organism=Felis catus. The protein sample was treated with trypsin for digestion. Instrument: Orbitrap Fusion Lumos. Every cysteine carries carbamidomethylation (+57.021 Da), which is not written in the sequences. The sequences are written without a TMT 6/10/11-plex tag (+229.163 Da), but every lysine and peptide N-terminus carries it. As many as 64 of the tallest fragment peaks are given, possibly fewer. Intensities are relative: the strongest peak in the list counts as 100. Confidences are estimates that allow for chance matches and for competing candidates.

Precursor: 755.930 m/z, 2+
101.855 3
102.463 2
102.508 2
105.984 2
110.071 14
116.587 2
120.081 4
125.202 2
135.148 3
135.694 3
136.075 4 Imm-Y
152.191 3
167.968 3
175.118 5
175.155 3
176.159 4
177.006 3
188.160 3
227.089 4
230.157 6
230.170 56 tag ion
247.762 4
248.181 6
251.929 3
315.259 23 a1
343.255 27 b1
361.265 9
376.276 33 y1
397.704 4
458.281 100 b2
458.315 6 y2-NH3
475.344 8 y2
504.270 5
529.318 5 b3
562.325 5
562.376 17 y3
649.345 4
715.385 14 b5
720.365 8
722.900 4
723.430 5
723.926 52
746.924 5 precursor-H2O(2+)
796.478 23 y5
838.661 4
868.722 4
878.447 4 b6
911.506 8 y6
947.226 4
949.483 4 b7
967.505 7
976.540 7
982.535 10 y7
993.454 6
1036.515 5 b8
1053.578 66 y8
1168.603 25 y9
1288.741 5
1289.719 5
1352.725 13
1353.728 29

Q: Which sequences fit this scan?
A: IN(deam)AADYASVK (99%)

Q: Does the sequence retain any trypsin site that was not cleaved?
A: None were missed.

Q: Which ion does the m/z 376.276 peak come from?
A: It is y1 at m/z 376.276: the last residue (K), charge 1+.

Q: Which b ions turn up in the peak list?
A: b1, b2, b3, b5, b6, b7 and b8.

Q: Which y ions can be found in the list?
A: y1, y2, y3, y5, y6, y7, y8 and y9.